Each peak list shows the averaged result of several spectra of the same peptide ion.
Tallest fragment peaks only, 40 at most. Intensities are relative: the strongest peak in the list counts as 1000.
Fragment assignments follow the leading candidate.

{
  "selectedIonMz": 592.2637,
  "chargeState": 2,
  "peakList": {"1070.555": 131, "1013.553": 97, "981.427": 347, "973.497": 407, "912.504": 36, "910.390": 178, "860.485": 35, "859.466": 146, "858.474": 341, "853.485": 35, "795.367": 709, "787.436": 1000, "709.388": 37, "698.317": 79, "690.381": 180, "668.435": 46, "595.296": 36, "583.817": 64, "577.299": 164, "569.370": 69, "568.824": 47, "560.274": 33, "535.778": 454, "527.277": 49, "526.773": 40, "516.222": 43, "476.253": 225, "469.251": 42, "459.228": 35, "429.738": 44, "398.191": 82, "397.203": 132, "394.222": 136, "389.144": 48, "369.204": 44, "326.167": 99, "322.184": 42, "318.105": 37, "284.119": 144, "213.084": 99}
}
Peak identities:
int(ADP) 284.12
int(MAD) 318.11
y2 322.18
b4 389.14
y6(2+) 398.19
y3 469.25
y5 698.32
y6 795.37
y7 910.39
y8 981.43
Plausible peptides:
1) AMADPNDFFR | 0.99
Formula: C52H74N14O16S
Theoretical neutral mass: 1182.5128 Da
Bonds covered: 6 of 9
Order not fixed by the main ion series: A1-M2, N6-D7, F9-R10

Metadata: The sample derives from Zea mays. These are CID spectra.